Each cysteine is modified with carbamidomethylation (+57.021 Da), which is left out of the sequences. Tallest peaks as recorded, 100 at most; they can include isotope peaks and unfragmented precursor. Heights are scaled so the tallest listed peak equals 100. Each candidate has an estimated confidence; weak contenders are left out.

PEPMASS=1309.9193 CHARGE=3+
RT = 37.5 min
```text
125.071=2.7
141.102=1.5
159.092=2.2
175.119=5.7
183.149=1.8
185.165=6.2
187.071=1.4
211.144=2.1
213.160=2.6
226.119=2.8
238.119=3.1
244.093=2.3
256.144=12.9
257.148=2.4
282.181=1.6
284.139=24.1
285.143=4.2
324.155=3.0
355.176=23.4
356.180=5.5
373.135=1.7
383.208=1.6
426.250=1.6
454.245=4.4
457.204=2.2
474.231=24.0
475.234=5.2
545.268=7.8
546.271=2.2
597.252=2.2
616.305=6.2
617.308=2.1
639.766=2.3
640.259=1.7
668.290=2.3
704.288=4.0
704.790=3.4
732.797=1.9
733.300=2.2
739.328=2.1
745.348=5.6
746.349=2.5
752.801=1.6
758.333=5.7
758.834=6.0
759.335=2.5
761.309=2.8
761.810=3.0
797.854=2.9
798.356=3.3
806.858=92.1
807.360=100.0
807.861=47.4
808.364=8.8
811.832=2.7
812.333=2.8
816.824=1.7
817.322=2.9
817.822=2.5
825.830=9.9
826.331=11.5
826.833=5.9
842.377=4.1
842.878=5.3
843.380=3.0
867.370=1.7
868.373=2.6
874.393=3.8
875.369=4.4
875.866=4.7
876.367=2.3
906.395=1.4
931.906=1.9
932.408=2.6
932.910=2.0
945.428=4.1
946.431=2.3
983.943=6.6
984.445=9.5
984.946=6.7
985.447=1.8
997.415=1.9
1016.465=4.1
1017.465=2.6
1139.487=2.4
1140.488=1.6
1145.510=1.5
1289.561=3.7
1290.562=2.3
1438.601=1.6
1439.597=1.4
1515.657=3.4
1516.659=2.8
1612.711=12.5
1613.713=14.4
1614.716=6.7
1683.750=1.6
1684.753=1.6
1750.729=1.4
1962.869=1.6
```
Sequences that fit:
- VIPLAQDHEDENEEGGEVPWAPPEGSEAAEEAAPSDR (almost certain, 99%)
Modified residues: none
Calculated monoisotopic mass: 3926.7355 Da
Intensity explained: 84%
Bonds covered: 16 of 36
Organism: Homo sapiens
Fragment matches: immonium W = 159.092; y1 = 175.119; int IP-CO = 183.149; a2 = 185.165; int EG = 187.071; int IP = 211.144; b2 = 213.160; int QD = 244.093; int PW-CO = 256.144; int PW-CO M+1 = 257.148; int PLA = 282.181; int PW = 284.139; int PW M+1 = 285.143; int PPE = 324.155; int PWA = 355.176; int PWA M+1 = 356.180; int ENE = 373.135; int VPW = 383.208; int VPWA = 454.245; y4-NH3 = 457.204; y4 = 474.231; y4 M+1 = 475.234; y5 = 545.268; y5 M+1 = 546.271; int PPEGSE = 597.252; y6 = 616.305; y6 M+1 = 617.308; y7 = 745.348; y7 M+1 = 746.349; y15++ = 758.333; y15++ M+1 = 758.834; y15++ M+2 = 759.335; y16-H2O++ = 797.854; y16-H2O++ M+1 = 798.356; y16++ = 806.858; y16++ M+1 = 807.360; y16++ M+2 = 807.861; y16++ M+3 = 808.364; y17++ = 842.377; y17++ M+1 = 842.878; y17++ M+2 = 843.380; y8 = 874.393; b17++ = 931.906; b17++ M+1 = 932.408; b17++ M+2 = 932.910; y9 = 945.428; y9 M+1 = 946.431; y19++ = 983.943; y19++ M+1 = 984.445; y19++ M+2 = 984.946; y19++ M+3 = 985.447; y10 = 1016.465; y10 M+1 = 1017.465; y11 = 1145.510; y13 = 1289.561; y13 M+1 = 1290.562; y15 = 1515.657; y15 M+1 = 1516.659; y16 = 1612.711; y16 M+1 = 1613.713; y16 M+2 = 1614.716; y17 = 1683.750; y17 M+1 = 1684.753

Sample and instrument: Proteins were subjected to digestion with trypsin. What were the spectra measured on? Orbitrap Fusion.